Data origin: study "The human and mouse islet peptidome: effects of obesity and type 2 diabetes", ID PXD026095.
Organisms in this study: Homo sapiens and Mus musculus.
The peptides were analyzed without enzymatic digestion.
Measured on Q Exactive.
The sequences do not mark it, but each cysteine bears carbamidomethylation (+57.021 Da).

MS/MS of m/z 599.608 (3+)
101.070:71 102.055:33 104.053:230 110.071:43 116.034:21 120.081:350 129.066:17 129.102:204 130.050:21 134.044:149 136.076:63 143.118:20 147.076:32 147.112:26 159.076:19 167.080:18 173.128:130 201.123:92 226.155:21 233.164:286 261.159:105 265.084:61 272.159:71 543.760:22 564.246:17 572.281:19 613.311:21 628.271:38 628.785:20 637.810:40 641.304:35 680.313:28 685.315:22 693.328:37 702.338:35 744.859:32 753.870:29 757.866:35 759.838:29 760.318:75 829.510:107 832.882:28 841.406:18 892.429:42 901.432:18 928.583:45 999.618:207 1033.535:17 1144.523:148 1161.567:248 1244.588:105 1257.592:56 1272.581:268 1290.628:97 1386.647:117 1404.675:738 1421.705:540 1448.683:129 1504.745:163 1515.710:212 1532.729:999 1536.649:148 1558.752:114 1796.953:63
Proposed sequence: FLGEGHHRVQENQMD
Assignment confidence: 0.99
Modifications: none | Calculated monoisotopic mass: 1795.8060 Da | Bonds covered: 7 of 14 | Protein: Secretogranin-1 (CHGB, P05060) | Measured neutral mass: 1795.802 Da
Fragment matches: 134.044 = y1 +D; 265.084 = y2 +M; 1536.649 = y13; 261.159 = b2 +FL; 641.304 = b6; 1033.535 = b9 +HRV; 1290.628 = b11 +QE; 1404.675 = b12 +N; 1532.729 = b13 +Q; 116.034 = y1-H2O; 760.318 = y13-NH3++; 1515.710 = b13-NH3; 757.866 = b13-H2O++; 233.164 = a2; 613.311 = a6; 1504.745 = a13; 101.070 = imm. Q; 102.055 = imm. E; 104.053 = imm. M; 110.071 = imm. H; 120.081 = imm. F